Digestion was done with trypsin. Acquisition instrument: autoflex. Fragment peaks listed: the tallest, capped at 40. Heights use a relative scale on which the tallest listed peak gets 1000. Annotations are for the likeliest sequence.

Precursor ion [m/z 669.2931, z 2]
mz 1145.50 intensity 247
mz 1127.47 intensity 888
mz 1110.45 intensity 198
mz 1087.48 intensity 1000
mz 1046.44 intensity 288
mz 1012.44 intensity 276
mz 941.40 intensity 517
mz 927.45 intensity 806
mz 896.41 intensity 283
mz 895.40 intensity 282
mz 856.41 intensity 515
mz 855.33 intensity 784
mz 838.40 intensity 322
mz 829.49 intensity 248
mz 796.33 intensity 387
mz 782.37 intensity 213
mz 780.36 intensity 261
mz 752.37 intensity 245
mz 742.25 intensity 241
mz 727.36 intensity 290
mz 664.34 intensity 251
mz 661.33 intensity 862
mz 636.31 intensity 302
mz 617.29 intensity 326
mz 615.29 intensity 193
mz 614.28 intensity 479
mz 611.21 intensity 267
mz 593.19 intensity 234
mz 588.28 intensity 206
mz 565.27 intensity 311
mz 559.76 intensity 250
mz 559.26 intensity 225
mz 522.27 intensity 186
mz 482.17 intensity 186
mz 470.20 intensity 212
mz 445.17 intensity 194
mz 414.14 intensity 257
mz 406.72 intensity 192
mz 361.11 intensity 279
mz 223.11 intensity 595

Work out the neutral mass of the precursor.
1336.572 Da, where the mass equals 2 times (m/z − 1.00728).

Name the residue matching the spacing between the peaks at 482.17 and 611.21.
A residue mass of 129.04, that of glutamate (E), matches the observed gap of 129.04.

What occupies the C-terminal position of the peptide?
Residue: serine (S).

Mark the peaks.
614.28 y6+ | 727.36 y7+ +I | 856.41 y8+ +E | 927.45 y9+ +A | 1087.48 y10+ +C[+57.0215] | 482.17 b4+ | 611.21 b5+ +E | 1046.44 b9+ | 1145.50 b10+ +V | 838.40 y8-H2O+ | 593.19 b5-H2O+ | 223.11 a2+

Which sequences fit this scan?
SYC[+57.0215]AEIAHNVSS - high, 99%

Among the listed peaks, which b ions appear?
b4, b5, b9 and b10.

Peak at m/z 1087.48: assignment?
What appears at m/z 1087.48 is y10+, namely the last 10 residues (CAEIAHNVSS), charge 1+.